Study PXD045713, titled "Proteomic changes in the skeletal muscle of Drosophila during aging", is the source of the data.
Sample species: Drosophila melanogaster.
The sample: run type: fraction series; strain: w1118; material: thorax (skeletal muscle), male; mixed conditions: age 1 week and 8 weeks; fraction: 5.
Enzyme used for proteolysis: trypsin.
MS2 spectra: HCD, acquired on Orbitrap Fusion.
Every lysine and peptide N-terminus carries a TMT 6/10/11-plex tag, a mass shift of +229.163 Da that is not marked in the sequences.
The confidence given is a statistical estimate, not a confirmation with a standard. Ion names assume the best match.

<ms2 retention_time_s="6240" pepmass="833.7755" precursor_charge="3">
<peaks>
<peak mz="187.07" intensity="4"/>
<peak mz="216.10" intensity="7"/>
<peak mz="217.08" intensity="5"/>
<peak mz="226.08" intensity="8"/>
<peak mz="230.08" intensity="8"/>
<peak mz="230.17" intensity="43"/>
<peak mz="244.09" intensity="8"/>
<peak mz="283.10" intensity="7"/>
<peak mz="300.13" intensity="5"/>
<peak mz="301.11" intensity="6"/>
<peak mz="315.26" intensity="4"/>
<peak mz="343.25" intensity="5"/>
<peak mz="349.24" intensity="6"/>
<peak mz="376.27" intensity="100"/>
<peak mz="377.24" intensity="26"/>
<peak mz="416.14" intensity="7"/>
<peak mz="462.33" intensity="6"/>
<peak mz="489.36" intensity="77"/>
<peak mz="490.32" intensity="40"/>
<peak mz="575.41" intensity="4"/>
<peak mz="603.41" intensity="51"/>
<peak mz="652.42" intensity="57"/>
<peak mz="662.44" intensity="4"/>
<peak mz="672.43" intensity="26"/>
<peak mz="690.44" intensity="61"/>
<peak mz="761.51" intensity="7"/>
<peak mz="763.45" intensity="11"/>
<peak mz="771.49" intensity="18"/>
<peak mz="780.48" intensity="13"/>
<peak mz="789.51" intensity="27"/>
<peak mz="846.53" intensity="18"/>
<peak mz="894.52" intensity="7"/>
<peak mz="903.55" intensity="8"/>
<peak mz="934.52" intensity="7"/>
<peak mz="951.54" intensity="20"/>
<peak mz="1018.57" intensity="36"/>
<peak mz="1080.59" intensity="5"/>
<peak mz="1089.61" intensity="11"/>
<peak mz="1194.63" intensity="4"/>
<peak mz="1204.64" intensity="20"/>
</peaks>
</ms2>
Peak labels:
mz,ion
376.27,y(1)
489.36,y(2)
652.42,y(3)
780.48,y(4)
894.52,y(5)
951.54,y(6)
1080.59,y(7)
1194.63,y(8)
377.24,b(1)
490.32,b(2)
603.41,b(3)
690.44,b(4)
789.51,b(5)
846.53,b(6)
903.55,b(7)
1018.57,b(8)
1089.61,b(9)
1204.64,b(10)
763.45,y(4)-NH3
934.52,y(6)-NH3
672.43,b(4)-H2O
771.49,b(5)-H2O
349.24,a(1)
462.33,a(2)
575.41,a(3)
662.44,a(4)
761.51,a(5)
187.07,internal DA
216.10,internal TN
217.08,internal DT
226.08,internal NE-H2O
230.08,internal GGD
244.09,internal NE
283.10,internal NEG-H2O
300.13,internal GNQ
301.11,internal NEG
230.17,intact tag
Proposed peptides: {"FLLSVGGDADTNEGNQYIK": "secure, 99%"}
PTMs: only the fixed ones
Molecular formula: C105[13C]8H177N25[15N]2O36
Calculated monoisotopic mass: 2498.3059 Da
Mass error: -0.5 ppm
Matched intensity: 98%
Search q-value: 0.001
Source protein: Chitinase-like protein Idgf3 (Idgf3, Q8MLZ7)
Position in protein: 102-120
Taxon: Drosophila melanogaster
Precursor neutral mass: 2498.305 Da
Order not shown by the fragments: none